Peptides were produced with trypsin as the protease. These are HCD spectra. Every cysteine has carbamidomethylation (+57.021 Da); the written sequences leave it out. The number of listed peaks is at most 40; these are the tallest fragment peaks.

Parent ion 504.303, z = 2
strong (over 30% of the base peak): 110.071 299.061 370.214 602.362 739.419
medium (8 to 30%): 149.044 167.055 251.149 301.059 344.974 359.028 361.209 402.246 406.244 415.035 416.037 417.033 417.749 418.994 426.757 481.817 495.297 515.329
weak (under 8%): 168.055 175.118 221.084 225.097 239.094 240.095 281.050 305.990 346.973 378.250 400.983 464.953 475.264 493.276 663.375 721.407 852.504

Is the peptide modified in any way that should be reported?
Yes. To be listed: acetylation on the N-terminus.

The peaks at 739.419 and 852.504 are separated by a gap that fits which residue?
Gap 113.085: leucine or isoleucine (L/I), residue mass 113.084.

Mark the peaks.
{"y1": 175.118, "y4": 402.246, "y5": 515.329, "y6": 602.362, "y7": 739.419, "y7 2+": 370.214, "y8": 852.504, "y8 2+": 426.757, "b3": 406.244, "b4": 493.276, "b6": 663.375, "y7-H2O": 721.407, "y7-H2O 2+": 361.209, "y8-H2O 2+": 417.749, "b4-H2O": 475.264, "a3": 378.250, "parent-H2O 2+": 495.297, "internal HS": 225.097, "internal LH": 251.149, "Imm-H": 110.071}

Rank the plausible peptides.
[Acetyl]-LLHSLGLGR - 0.99